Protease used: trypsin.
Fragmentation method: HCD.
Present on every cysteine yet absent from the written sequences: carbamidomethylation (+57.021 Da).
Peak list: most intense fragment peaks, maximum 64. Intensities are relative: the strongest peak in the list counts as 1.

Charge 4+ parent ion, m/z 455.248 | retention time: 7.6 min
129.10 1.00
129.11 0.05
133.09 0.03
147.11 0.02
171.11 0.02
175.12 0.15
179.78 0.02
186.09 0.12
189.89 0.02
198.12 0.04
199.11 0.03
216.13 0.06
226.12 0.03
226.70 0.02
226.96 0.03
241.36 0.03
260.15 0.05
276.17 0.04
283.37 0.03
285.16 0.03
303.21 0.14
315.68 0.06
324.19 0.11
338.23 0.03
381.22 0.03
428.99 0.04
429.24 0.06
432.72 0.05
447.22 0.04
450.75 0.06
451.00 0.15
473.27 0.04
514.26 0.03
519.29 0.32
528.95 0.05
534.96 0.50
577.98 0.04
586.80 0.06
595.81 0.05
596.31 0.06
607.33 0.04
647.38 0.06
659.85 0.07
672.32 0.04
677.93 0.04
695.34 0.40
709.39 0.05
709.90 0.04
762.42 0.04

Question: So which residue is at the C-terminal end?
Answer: R, that is, arginine.

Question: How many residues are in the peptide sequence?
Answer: Peptide length = 16 residues.

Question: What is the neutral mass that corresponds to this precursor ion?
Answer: The m/z less the proton mass (1.00728), all multiplied by 4, is 1816.963 Da.

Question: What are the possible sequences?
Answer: SKGQVKEEGIN[+0.9840]KSEKR (confident)

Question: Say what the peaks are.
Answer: 171.11 (internal GI) | 175.12 (y(1)) | 186.09 (internal GQ) | 198.12 (b(2)-H2O) | 199.11 (b(2)-NH3) | 216.13 (b(2)) | 260.15 (y(4)^2) | 285.16 (internal GQV) | 303.21 (y(2)) | 315.68 (y(5)-NH3^2) | 324.19 (y(5)^2) | 429.24 (y(7)-H2O^2) | 450.75 (precursor-H2O^4) | 451.00 (precursor-NH3^4) | 473.27 (y(12)^3) | 519.29 (y(4)) | 534.96 (y(14)^3) | 586.80 (y(10)-H2O^2) | 595.81 (y(10)^2) | 596.31 (y(10)^2 isotope) | 647.38 (y(5)) | 659.85 (y(11)^2) | 709.39 (y(12)^2) | 762.42 (y(6))

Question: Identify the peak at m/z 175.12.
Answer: m/z 175.12 represents y(1), namely the last residue (R), charge 1+.

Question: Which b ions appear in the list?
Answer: b2.